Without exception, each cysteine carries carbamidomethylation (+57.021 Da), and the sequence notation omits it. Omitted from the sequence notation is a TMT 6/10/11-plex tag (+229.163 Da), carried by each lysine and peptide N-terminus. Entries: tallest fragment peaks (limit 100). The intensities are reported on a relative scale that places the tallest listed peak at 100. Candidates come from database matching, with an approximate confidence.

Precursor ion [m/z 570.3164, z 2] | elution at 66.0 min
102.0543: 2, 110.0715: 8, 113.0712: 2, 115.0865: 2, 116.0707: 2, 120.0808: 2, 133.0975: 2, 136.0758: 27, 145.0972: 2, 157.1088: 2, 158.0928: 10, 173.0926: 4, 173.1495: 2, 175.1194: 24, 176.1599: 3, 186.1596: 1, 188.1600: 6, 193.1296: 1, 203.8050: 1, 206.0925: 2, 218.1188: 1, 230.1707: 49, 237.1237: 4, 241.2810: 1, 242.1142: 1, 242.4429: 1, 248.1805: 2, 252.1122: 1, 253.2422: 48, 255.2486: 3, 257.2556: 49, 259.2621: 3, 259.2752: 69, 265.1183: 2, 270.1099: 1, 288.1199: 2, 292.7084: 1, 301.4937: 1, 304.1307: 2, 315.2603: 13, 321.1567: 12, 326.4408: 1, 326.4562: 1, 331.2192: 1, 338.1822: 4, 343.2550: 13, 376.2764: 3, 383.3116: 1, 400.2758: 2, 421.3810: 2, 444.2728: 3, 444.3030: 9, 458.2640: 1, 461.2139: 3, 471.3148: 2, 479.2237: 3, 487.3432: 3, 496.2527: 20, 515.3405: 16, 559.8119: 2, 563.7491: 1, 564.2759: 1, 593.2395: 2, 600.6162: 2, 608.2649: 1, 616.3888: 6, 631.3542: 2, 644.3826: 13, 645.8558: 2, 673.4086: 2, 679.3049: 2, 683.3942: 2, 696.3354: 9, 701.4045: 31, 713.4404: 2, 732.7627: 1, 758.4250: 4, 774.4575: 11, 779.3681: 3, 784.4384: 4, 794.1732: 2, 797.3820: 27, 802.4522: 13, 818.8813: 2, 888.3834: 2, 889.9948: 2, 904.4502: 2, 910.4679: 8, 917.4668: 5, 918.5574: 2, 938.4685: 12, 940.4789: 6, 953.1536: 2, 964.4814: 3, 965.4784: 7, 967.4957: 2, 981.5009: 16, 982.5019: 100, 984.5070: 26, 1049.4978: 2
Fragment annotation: 175.12 -> y1 +R, 338.18 -> y2 +Y, 496.25 -> y4 +GT, 696.34 -> y6 +AE, 797.38 -> y7 +T, 343.26 -> b1 +L, 444.30 -> b2 +T, 515.34 -> b3 +A, 644.38 -> b4 +E, 701.40 -> b5 +G, 802.45 -> b6 +T, 157.11 -> y1-H2O, 158.09 -> y1-NH3, 321.16 -> y2-NH3, 479.22 -> y4-NH3, 608.26 -> y5-NH3, 679.30 -> y6-NH3, 779.37 -> y7-H2O, 683.39 -> b5-H2O, 784.44 -> b6-H2O, 315.26 -> a1, 487.34 -> a3, 616.39 -> a4, 673.41 -> a5, 774.46 -> a6, 270.11 -> EGT-H2O internal, 288.12 -> EGT internal, 102.05 -> immonium E, 136.08 -> immonium Y, 230.17 -> intact tag
Suggested sequence: LTAEGTYR
Assignment confidence: 99%
Other possibilities: none in contention
Intensity explained: 42%; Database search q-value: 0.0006; Protein match: Dynein axonemal light chain 1 (MGAL_10B006083, A0A8B6GI86); Taxon: Mytilus galloprovincialis; Measured neutral mass: 1138.618 Da; Stretches of unproven order: none

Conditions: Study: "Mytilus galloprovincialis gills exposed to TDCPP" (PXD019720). Species of origin: Mytilus galloprovincialis. Conditions of this sample: run type: fraction series; material: gills; mixed conditions: control, solvent control (acetone) and TDCPP 10 µg/L at 7 and 28 days; extract: high pH reversed-phase peptide fraction; fraction: fraction 7. Digestion: trypsin. Data were collected on LTQ Orbitrap Elite.